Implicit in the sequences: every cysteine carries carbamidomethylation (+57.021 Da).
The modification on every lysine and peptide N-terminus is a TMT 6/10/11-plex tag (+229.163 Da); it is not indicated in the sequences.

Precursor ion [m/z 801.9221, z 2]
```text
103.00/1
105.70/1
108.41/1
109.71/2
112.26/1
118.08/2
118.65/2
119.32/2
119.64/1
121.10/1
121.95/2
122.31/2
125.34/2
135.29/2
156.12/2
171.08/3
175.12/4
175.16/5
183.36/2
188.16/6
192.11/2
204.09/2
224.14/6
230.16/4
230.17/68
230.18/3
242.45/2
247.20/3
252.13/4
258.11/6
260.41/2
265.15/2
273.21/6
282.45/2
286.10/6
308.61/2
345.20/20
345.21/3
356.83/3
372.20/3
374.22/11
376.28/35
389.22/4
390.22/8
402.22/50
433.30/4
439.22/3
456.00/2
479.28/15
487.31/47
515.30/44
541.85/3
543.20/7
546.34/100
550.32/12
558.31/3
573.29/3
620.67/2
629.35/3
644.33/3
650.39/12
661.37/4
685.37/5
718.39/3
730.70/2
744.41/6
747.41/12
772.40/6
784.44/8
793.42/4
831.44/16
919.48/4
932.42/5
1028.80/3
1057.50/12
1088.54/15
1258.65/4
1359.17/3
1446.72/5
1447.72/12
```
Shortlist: {"DGIP[Oxidation]GSP[Oxidation]GDP[Oxidation]GK": 0.75, "something else": 0.25}
Peak labels: internal P[Oxidation]G 171.08 | whole tag 230.17 | internal P[Oxidation]GS 258.11 | internal P[Oxidation]GD 286.10 | b1 345.20 | a2 374.22 | y1 376.28 | b2 402.22 | y2 433.30 | a3 487.31 | b3 515.30 | internal P[Oxidation]GSP[Oxidation]GD 543.20 | y3 546.34 | y4 661.37 | b5 685.37 | y5 718.39 | a6 744.41 | b6 772.40 | precursor-NH3^2 793.42 | y6 831.44 | b9 1057.50 | y9 1088.54 | y11 1258.65

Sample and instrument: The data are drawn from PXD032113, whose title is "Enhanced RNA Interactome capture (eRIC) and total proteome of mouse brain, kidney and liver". The specimen is from Mus musculus. Sample conditions: strain: C57BL/6J; genotype: wild type. Digested with trypsin. Data acquired on Orbitrap Fusion Lumos.